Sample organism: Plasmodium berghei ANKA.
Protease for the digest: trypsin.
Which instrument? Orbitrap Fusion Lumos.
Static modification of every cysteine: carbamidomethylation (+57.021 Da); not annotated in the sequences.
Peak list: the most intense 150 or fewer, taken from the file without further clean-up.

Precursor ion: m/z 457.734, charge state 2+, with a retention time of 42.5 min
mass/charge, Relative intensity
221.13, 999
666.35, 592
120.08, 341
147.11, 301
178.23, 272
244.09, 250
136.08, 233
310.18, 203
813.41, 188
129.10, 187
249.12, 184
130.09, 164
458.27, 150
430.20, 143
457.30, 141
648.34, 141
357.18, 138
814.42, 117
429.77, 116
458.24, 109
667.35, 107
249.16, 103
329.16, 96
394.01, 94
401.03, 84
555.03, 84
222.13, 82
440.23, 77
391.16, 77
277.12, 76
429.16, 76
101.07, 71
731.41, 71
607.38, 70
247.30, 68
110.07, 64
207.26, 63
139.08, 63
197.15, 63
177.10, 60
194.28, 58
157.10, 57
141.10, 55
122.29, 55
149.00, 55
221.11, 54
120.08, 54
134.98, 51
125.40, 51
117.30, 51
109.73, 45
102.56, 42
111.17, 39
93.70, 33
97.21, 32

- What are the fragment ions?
  147.11 [y1+ +K] | 310.18 [y2+ +Y] | 666.35 [y5+ +ENI] | 813.41 [y6+ +F] | 249.12 [b2+ +TF] | 129.10 [y1-H2O+] | 130.09 [y1-NH3+] | 648.34 [y5-H2O+] | 221.13 [a2+] | 244.09 [int(EN)] | 277.12 [int(FE)] | 357.18 [int(ENI)] | 391.16 [int(FEN)] | 120.08 [imm F] | 136.08 [imm Y] | 222.13 [a2+ iso1] | 667.35 [y5+ iso1] | 814.42 [y6+ iso1]

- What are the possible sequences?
  TFENIYK
Confidence: 0.85

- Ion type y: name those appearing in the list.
  y1, y2, y5 and y6.

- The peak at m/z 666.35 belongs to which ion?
  Assignment for m/z 666.35: y5+, i.e. the last 5 residues (ENIYK), charge 1+.

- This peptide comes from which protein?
  Dynein heavy chain, putative (PBANKA_0507300, A0A509AIQ6), residues 3193 to 3199.

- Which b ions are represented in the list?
  b2.